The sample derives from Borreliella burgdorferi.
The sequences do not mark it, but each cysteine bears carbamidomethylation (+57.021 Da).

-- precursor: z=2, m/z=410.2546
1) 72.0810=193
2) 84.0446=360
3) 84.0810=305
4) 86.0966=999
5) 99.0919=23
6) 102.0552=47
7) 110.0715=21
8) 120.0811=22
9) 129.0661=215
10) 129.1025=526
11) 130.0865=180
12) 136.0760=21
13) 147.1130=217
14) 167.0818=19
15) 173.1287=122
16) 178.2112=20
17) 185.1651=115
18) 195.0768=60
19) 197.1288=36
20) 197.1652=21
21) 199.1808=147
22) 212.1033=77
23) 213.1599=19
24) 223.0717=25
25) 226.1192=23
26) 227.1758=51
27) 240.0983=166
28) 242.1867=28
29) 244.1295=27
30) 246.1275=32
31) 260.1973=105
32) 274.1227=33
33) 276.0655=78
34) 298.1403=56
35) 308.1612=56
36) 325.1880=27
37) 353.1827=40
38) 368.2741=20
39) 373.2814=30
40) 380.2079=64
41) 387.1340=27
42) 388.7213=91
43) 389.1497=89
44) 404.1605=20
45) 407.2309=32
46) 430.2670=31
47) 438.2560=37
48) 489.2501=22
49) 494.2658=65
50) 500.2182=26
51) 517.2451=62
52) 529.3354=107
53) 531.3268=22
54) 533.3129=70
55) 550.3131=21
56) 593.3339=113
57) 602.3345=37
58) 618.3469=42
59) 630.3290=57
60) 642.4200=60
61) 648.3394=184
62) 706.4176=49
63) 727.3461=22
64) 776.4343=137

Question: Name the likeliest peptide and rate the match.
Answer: {"ILVSM[Oxidation]LK": 0.99}

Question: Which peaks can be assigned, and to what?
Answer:
72.0810: immonium V
84.0810: immonium K-NH3
86.0966: immonium L/I
129.1025: y(1)-H2O
130.0865: y(1)-NH3
147.1130: y(1)
199.1808: a(2)
227.1758: b(2)
242.1867: y(2)-H2O
260.1973: y(2)
407.2309: y(3)
430.2670: y(4)-CH4SO
494.2658: y(4)
529.3354: y(5)-CH4SO
593.3339: y(5)
642.4200: y(6)-CH4SO
706.4176: y(6)

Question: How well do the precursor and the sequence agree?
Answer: Calculation gives m/z 410.2541, hence an error of +1.3 ppm.